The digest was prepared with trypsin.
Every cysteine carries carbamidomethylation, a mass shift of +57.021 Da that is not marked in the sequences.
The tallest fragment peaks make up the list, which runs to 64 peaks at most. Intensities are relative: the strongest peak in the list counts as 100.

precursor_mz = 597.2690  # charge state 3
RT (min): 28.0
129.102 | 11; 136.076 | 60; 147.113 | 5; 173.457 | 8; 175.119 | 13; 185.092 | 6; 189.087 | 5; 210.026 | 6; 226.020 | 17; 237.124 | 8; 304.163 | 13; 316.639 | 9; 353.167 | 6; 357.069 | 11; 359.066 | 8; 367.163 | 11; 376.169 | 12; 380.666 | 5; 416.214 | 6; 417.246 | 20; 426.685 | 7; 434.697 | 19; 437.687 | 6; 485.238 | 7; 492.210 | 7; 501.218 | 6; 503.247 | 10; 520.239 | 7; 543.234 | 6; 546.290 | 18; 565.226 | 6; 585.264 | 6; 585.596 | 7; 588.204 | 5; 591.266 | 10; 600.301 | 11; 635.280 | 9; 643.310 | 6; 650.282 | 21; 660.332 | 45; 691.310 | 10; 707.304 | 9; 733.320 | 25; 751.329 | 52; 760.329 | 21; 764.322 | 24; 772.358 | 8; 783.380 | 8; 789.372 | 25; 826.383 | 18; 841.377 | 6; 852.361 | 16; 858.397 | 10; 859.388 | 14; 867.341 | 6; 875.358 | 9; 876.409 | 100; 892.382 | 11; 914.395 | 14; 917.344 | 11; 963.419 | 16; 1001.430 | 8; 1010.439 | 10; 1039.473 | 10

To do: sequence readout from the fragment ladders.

Charge 3+ and m/z 597.2690 put the neutral mass of the precursor at 1788.785 Da.

Take water plus a proton (19.018) as the start and read the y series from the C-terminus:
y1 175.119: +156.101 = R
y2 304.163: +129.044 = E
y3 417.246: +113.083 = L/I
y4 546.290: +129.044 = E
y5 660.332: +114.042 = N
y6 789.372: +129.040 = E
y7 876.409: +87.037 = S
y8 1039.473: +163.064 = Y
What is left from the last y ion to MH+: 750.32 = unidentified residues

Reading from the N-terminal end, the b series starts at a proton (1.007):
b? 416.214: +415.207 = unidentified residues
b? 503.247: +87.033 = S
b? 650.282: +147.035 = M(+15.99)
b? 751.329: +101.047 = T
b? 914.395: +163.066 = Y
b? 1001.430: +87.035 = S

Combined: <415.207>SM[+15.9949]TYSENELER. These steps give only the mass of each gap. L is written for L/I.

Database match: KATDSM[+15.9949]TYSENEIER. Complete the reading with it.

415.207: KATD, 415.207 by calculation
Total: 1788.784 Da calculated, 1788.785 Da from the precursor.

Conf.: 99%
Ions assigned:
136.076  immonium Y
175.119  y1+
304.163  y2+
316.639  b6-H2O++
367.163  b7-H2O++
376.169  b7++
416.214  b4+
417.246  y3+
485.238  b5-H2O+
492.210  b9-H2O++
501.218  b9++
503.247  b5+
520.239  y8++
546.290  y4+
591.266  p-H2O+++
635.280  y10-H2O++
643.310  y5-NH3+
650.282  b6+
660.332  y5+
733.320  b7-H2O+
751.329  b7+
789.372  y6+
858.397  y7-H2O+
859.388  y7-NH3+
876.409  y7+
914.395  b8+
1001.430  b9+
1039.473  y8+